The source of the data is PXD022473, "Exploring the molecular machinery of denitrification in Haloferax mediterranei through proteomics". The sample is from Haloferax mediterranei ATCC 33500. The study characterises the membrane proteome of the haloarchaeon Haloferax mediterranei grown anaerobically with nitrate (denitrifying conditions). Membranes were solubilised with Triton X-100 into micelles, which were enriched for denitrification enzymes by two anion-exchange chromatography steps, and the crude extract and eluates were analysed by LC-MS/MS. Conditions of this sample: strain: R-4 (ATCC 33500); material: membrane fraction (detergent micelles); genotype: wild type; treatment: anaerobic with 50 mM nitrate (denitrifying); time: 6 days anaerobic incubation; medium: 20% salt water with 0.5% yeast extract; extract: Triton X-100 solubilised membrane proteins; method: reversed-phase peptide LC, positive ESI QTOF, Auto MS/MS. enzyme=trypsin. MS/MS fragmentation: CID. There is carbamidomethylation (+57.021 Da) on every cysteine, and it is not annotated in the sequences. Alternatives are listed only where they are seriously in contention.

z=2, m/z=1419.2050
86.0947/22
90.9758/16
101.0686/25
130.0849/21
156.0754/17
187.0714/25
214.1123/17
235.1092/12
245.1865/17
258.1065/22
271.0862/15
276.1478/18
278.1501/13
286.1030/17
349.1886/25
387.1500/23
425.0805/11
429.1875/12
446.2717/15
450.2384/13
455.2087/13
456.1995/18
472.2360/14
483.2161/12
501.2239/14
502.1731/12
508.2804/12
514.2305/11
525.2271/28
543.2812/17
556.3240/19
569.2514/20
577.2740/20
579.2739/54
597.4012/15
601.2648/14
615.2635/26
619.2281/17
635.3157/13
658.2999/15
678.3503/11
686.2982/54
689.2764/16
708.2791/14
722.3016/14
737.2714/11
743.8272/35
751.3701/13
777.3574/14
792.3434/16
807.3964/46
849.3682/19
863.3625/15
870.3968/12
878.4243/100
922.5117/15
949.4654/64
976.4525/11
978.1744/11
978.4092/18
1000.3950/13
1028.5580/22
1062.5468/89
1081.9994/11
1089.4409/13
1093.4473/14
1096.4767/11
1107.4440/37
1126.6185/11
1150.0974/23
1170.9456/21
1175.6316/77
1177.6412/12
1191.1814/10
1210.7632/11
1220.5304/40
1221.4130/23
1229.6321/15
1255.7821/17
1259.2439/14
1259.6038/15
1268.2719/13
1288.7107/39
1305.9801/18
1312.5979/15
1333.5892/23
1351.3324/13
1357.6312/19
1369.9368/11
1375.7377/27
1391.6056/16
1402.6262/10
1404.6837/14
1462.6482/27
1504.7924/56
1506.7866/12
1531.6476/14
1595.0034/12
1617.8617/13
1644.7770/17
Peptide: IDEAADAYEELLESIILAAEVETAMK [0.99]
Formula: C124H201N27O46S
Explained intensity: 50%
Bonds covered: 19 of 25
Matched peaks:
278.1501: y2
349.1886: y3
450.2384: y4
579.2739: y5
678.3503: y6
807.3964: y7
878.4243: y8
949.4654: y9
1062.5468: y10
1175.6316: y11
1288.7107: y12
1375.7377: y13
1504.7924: y14
1617.8617: y15
615.2635: b6
686.2982: b7
849.3682: b8
978.4092: b9
1107.4440: b10
1220.5304: b11
1333.5892: b12
1462.6482: b13
130.0849: y1-NH3
1089.4409: b10-H2O
1644.7770: b15-H2O
658.2999: a7
187.0714: internal AD
235.1092: internal AY
258.1065: internal AAD
387.1500: internal DEAA
86.0947: L/I immonium